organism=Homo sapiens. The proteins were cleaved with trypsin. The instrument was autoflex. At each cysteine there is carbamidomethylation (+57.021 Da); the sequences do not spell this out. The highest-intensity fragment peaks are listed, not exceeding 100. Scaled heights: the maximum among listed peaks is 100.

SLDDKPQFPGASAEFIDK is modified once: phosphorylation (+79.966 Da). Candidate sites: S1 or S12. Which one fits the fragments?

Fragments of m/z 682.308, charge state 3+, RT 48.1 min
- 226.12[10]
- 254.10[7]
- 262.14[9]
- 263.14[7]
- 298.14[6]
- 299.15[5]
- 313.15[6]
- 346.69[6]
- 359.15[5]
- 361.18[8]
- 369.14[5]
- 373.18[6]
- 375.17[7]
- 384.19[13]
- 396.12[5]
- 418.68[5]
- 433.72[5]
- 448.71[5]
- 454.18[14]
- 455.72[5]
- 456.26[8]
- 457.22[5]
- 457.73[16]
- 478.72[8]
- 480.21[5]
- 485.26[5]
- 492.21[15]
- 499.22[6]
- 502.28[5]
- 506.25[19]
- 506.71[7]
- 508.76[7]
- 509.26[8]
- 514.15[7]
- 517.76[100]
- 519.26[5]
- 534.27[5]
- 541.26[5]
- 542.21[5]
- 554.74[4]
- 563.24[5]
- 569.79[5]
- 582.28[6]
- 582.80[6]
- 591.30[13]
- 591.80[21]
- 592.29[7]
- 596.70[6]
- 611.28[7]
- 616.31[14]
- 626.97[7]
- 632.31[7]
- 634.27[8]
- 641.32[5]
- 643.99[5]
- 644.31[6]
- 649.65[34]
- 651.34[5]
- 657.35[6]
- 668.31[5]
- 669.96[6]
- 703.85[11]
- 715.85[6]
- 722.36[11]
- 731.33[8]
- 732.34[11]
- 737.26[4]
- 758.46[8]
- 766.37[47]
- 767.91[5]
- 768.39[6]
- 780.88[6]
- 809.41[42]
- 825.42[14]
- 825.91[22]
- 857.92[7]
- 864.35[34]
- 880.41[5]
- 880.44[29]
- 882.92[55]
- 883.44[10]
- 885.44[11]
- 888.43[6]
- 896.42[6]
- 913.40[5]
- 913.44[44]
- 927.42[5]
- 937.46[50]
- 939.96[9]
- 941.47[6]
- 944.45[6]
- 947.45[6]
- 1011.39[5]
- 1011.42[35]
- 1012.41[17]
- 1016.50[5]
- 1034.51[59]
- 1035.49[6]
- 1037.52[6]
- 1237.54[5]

The site is S1, and the peptide is written S[+79.9663]LDDKPQFPGASAEFIDK. S1, not S12, is consistent with y10^2+ at 517.76, y16^2+ at 882.92 and y10 at 1034.51.

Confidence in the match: confident
Peak assignments: 262.14: y2 | 651.34: y5 | 722.36: y6 | 809.41: y7 | 880.44: y8 | 937.46: y9 | 1034.51: y10 | 517.76: y10^2+ | 591.30: y11^2+ | 703.85: y13^2+ | 767.91: y14^2+ | 825.42: y15^2+ | 882.92: y16^2+ | 396.12: b3 | 864.35: b7 | 1011.42: b8 | 554.74: b9^2+ | 1016.50: y10-H2O | 508.76: y10-H2O^2+ | 582.28: y11-H2O^2+ | 298.14: b3-H3PO4 | 541.26: b5-H3PO4 | 766.37: b7-H3PO4 | 913.44: b8-H3PO4 | 457.22: b8-H3PO4^2+ | 534.27: b10-H3PO4^2+ | 569.79: b11-H3PO4^2+ | 649.65: precursor-H3PO4^3+ | 226.12: int. PQ | 384.19: int. PGASA | 509.26: y10-H2O^2+ iso1 | 825.91: y15^2+ iso1